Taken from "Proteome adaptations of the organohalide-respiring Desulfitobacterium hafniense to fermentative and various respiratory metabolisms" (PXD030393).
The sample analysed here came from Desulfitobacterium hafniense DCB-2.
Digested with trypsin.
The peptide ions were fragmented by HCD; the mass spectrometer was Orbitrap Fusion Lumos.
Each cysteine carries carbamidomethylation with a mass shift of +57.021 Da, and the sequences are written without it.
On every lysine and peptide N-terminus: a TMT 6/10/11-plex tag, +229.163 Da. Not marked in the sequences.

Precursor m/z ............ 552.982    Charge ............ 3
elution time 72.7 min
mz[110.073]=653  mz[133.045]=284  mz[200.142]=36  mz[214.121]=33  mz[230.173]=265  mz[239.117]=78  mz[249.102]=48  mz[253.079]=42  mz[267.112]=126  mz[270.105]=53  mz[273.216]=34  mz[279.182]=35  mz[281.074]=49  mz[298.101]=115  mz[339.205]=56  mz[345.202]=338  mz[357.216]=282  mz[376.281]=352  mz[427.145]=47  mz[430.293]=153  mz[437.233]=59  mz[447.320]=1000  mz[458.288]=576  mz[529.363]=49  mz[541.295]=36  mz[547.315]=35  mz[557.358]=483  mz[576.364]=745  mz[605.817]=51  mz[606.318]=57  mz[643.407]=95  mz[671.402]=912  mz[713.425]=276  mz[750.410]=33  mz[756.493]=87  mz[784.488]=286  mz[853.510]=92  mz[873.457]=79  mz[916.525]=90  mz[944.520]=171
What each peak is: y1+ +K 376.281; y2+ +A 447.320; y3+ +E 576.364; y4+ +H 713.425; y4++ 357.216; y5+ +C 873.457; y5++ 437.233; b1+ +D 345.202; b2+ +I 458.288; b3+ +V 557.358; b4+ +N 671.402; b5+ +L 784.488; b6+ +C 944.520; b7++ +H 541.295; b8++ +E 605.817; a2+ 430.293; a3+ 529.363; a4+ 643.407; a5+ 756.493; a6+ 916.525; internal-VN 214.121; internal-HE-CO 239.117; internal-HE-H2O 249.102; internal-HE 267.112; internal-CH-CO 270.105; internal-CH 298.101; internal-CHE 427.145; immonium H 110.073; immonium C(cam) 133.045; whole tag 230.173; b8++ M+1 606.318
Best match: DIVNLCHEAK (near certain)
Monoisotopic mass: 1655.9071 Da
Bond coverage: 9 of 9
From protein: Deoxyribose-phosphate aldolase (deoC, B8FUK9)
Residues: 23-32
Observed mass: 1655.924 Da
Stretches of unproven order: none